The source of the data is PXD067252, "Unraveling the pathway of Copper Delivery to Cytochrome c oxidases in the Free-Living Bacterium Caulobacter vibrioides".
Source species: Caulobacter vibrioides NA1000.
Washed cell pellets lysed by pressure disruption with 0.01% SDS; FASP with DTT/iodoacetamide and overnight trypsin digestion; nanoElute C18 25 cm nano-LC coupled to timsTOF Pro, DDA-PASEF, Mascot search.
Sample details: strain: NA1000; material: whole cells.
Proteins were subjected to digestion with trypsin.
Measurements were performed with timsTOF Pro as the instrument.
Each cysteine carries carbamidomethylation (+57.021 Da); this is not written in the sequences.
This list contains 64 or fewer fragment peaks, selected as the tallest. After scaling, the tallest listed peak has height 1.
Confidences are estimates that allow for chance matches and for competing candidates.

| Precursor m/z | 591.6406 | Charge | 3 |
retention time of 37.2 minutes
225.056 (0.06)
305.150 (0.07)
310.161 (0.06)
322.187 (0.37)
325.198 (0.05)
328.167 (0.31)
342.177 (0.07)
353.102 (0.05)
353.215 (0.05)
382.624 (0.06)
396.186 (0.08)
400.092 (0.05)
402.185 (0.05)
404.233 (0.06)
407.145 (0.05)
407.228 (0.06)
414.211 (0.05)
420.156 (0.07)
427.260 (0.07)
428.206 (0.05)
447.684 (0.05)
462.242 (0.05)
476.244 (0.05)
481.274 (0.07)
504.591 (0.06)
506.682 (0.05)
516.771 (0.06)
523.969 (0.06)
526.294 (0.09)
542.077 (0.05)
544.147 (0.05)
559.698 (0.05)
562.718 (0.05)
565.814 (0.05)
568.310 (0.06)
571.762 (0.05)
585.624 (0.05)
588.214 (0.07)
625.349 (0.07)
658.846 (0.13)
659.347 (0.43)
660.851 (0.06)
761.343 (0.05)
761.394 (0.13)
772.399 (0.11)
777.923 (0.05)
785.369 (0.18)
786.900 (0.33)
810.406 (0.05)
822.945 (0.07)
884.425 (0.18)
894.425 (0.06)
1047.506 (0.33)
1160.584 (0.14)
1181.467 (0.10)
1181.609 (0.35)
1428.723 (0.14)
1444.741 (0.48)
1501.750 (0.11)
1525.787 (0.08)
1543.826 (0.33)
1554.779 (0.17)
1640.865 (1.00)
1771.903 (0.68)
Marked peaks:
322.19 ALH internal
342.18 GLGN internal
481.27 b_6-H2O
625.35 y_5
785.37 y_6
786.90 y_14++
884.43 y_7
1047.51 y_8
1160.58 y_9
1444.74 y_12
1501.75 y_13
1554.78 y_14-H2O
Best match: TVAGLGNIYVCEALHR
Match confidence: secure, 99%
Molecular formula: C77H125N23O23S
Precursor mass error: -2.2 ppm
Share of listed intensity explained: 29%
Protein match: Formamidopyrimidine-DNA glycosylase (mutM, B8GVY4)
Protein positions: 179-194
Organism: Caulobacter vibrioides
Measured neutral mass: 1771.900 Da
Order not fixed by the main ion series: T1-V2, L5-N7, E12-R16